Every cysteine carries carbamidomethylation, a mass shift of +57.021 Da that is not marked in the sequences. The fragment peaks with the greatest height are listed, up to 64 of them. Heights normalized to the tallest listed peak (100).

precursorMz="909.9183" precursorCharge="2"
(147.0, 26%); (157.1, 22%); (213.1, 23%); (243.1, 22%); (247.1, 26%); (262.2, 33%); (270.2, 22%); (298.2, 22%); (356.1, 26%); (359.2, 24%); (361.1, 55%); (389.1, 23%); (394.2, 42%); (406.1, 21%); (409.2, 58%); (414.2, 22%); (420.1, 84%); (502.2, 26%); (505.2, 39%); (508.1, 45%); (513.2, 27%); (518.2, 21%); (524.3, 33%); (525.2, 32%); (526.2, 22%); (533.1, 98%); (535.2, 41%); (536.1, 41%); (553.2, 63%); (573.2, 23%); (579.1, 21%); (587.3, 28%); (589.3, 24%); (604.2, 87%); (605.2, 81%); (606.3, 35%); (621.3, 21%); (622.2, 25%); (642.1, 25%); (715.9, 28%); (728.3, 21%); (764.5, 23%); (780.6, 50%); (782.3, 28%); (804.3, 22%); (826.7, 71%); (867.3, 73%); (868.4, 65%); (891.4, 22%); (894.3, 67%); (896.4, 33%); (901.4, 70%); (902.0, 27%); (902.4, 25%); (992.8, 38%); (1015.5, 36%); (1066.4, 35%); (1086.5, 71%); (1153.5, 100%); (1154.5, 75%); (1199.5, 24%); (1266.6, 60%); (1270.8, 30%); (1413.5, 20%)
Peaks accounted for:
mz,ion
147.0,y1
389.1,b4-NH3
406.1,b4
409.2,y3
524.3,y4
535.2,b5-H2O
553.2,b5
764.5,y13^2+
1066.4,y9
1153.5,y10
1154.5,y10 13C
1266.6,y11
Match: SGFNFISANNNEDYVK
Estimated confidence: 99%
Competing matches: -
PTMs: none; Molecular formula: C80H115N21O28; Calculated monoisotopic mass: 1817.8220 Da; Share of listed intensity explained: 22%; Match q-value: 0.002; Observed mass: 1817.822 Da; Cleavage: one end was not made by the enzyme

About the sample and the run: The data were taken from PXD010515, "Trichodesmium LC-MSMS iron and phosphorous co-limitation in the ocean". Taxon: Trichodesmium erythraeum IMS101. The sample: strain: IMS101. Cleavage enzyme: trypsin. Data were collected on Orbitrap Fusion. The fragment scans are low resolution (about ±0.5 m/z).